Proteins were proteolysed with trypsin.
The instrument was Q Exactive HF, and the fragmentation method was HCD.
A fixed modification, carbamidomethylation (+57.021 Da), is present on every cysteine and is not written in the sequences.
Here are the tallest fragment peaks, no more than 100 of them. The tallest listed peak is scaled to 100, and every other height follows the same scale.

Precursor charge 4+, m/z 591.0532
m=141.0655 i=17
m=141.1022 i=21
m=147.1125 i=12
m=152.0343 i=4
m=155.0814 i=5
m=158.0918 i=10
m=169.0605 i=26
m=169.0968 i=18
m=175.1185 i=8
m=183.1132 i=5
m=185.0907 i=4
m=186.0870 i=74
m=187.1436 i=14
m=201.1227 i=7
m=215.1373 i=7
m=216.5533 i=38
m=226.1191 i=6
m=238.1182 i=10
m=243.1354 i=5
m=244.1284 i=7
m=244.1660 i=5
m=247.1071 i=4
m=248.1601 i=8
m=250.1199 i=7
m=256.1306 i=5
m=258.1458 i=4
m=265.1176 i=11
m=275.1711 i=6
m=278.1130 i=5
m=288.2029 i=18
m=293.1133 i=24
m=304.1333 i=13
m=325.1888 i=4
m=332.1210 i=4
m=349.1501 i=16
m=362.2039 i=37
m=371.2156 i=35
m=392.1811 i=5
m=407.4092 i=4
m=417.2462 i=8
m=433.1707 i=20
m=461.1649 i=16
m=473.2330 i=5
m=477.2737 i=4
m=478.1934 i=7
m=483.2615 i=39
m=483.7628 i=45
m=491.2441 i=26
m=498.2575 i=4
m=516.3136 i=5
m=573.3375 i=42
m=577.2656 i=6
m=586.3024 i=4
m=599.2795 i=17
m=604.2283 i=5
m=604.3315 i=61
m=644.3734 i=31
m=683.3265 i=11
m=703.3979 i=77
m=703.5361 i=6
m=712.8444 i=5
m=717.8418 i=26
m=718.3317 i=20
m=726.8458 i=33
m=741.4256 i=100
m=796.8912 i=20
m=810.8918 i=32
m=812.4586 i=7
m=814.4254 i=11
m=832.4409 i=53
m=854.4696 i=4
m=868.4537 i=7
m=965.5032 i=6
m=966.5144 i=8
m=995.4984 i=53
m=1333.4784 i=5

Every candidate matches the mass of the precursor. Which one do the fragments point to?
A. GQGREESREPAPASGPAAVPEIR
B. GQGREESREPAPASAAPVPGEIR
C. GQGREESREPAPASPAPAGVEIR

Answer C: GQGREESREPAPASPAPAGVEIR.

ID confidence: secure
Ions assigned: 175.12 -> y1 +R; 288.20 -> y2 +I; 417.25 -> y3 +E; 516.31 -> y4 +V; 573.34 -> y5 +G; 644.37 -> y6 +A; 741.43 -> y7 +P; 371.22 -> y7(2+); 812.46 -> y8 +A; 186.09 -> b2 +GQ; 599.28 -> b11(2+); 683.33 -> b13(2+) +PA; 726.85 -> b14(2+) +S; 810.89 -> b16(2+) +PA; 169.06 -> b2-NH3; 717.84 -> b14-H2O(2+); 718.33 -> b14-NH3(2+); 158.09 -> a2; 141.10 -> internal-PA-CO; 169.10 -> internal-PA; 185.09 -> internal-SP; 215.14 -> internal-EI-CO; 226.12 -> internal-PAG; 238.12 -> internal-PAS-H2O; 243.14 -> internal-EI; 256.13 -> internal-PAS; 325.19 -> internal-PAGV
Likely also present: ANYEVLESQK (2+, m/z 590.80): 147.11 -> y1; 275.17 -> y2; 349.15 -> b3; 362.20 -> y3; 478.19 -> b4; 491.24 -> y4; 577.27 -> b5; 604.33 -> y5; 703.40 -> y6; 832.44 -> y7; 995.50 -> y8